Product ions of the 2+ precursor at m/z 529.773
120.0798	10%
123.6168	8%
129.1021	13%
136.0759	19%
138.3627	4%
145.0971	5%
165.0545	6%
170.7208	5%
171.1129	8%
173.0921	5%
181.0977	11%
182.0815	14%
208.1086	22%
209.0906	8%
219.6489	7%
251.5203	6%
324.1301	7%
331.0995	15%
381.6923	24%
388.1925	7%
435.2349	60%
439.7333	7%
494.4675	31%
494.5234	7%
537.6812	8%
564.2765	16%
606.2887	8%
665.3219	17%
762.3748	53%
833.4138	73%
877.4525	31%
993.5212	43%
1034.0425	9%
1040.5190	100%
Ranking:
  QPAPTEPRY, very strong, 99%
PTMs: none
Chemical formula: C47H71N13O15
Bonds covered: 6 of 8
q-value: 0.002
Protein's organism: Homo sapiens
Precursor neutral mass: 1057.531 Da
Interpreted peaks: 182.08: y1 +Y; 435.23: y3 +PR; 564.28: y4 +E; 665.32: y5 +T; 762.37: y6 +P; 381.69: y6++; 833.41: y7 +A; 877.45: b8; 208.11: b2-H2O; 209.09: b2-NH3; 606.29: b6-H2O; 136.08: imm(Y)

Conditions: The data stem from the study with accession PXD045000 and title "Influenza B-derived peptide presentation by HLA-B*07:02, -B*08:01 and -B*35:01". The sample comes from Homo sapiens. Cryomilled cell lysis, HLA-I immunoaffinity purification with W6/32, acid elution, RP-HPLC fractionation pooled into 9 pools, iRT peptides spiked; DDA LC-MS/MS on Q Exactive Plus. Conditions of this sample: strain: C1R.B*35:01; material: B-lymphoblastoid cells; genotype: transfected with HLA-B*35:01; treatment: uninfected; extract: HLA class I peptides immunopurified with W6/32 antibody; fraction: pool 7. The workflow contained no protease digestion step.